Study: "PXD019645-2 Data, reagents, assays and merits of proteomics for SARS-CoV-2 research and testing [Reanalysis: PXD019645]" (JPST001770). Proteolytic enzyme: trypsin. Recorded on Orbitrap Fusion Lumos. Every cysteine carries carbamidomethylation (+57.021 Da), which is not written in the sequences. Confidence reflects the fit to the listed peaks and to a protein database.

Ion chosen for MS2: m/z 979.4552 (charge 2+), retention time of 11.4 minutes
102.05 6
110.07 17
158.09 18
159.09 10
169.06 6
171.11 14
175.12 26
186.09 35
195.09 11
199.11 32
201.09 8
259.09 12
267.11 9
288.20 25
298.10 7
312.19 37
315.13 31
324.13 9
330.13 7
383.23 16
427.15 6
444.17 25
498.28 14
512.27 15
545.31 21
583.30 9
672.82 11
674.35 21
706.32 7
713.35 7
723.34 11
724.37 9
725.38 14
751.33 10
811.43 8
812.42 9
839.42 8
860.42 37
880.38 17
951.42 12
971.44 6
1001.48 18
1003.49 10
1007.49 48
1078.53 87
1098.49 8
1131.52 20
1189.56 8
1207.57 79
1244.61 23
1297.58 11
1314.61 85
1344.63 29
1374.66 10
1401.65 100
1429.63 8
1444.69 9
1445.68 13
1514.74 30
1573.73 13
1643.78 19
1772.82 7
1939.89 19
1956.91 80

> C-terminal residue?
Arginine, R.

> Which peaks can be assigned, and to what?
y1 175.12; y2 288.20; y4 545.31; y5 674.35; y6 860.42; y7 1007.49; y8 1078.53; y9 1207.57; y10 1344.63; y10++ 672.82; y11 1401.65; y12 1514.74; y13 1643.78; y14 1772.82; b2 186.09; b3 315.13; b4 444.17; b7 751.33; b8 880.38; b9 951.42; b10 1098.49; y9-H2O 1189.56; b2-NH3 169.06; b3-NH3 298.10; b4-NH3 427.15; a2 158.09; a7 723.34; int. LG 171.11; int. GH 195.09; int. AE 201.09; int. EE 259.09; int. HE 267.11; int. GHE 324.13; int. AEE 330.13; Imm-E 102.05; Imm-H 110.07; Imm-W 159.09

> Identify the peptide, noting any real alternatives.
NAEELGHEAFWEQELR (near certain)

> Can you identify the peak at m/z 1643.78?
For m/z 1643.78, the assignment is y13: the last 13 residues (ELGHEAFWEQELR), charge 1+.

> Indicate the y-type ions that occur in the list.
y1, y2, y4, y5, y6, y7, y8, y9, y10, y11, y12, y13 and y14.

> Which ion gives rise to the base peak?
That peak, m/z 1401.65, is y11: the last 11 residues (GHEAFWEQELR), charge 1+.

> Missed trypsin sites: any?
No site was missed.